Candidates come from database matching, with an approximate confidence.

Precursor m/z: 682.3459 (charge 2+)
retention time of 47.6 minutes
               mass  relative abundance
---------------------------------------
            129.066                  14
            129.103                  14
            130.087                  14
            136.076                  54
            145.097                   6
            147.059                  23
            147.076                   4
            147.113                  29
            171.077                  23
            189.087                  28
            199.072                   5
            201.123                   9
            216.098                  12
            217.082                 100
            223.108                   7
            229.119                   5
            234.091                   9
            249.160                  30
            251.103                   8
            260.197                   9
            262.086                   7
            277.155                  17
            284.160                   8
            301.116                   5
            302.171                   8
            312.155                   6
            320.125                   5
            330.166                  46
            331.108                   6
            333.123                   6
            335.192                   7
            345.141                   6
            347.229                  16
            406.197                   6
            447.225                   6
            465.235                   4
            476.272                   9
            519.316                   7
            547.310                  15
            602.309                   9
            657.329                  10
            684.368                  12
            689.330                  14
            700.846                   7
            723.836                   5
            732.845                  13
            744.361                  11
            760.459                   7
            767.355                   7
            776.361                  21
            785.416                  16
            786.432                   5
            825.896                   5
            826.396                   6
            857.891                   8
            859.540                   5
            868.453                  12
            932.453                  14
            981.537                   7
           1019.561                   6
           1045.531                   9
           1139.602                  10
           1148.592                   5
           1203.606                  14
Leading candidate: TNEC[+57.0215]VQIALSTK - 90%
Molecular formula: C56H98N16O21S | Error: -3.0 ppm | Bond coverage: 6 of 11 | Order not shown by the fragments: T1-N2, C4-V5, Q6-I7, A8-L9, S10-T11
Identified fragments:
y1-H2O 129.103
y1-NH3 130.087
y1 147.113
b2-NH3 199.072
b2 216.098
y3 335.192
b3 345.141
y5 519.316
y7 760.459
y9 1019.561
y10 1148.592

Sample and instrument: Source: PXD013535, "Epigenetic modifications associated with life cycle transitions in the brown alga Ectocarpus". The sample material stems from Ectocarpus siliculosus. The sample: strain: Ec32; material: histones from isolated nuclei; extract: acid-extracted histones, SDS-PAGE gel band, protease digest. enzyme=trypsin. Peptides were fragmented with HCD and the spectra were recorded on Q Exactive HF-X.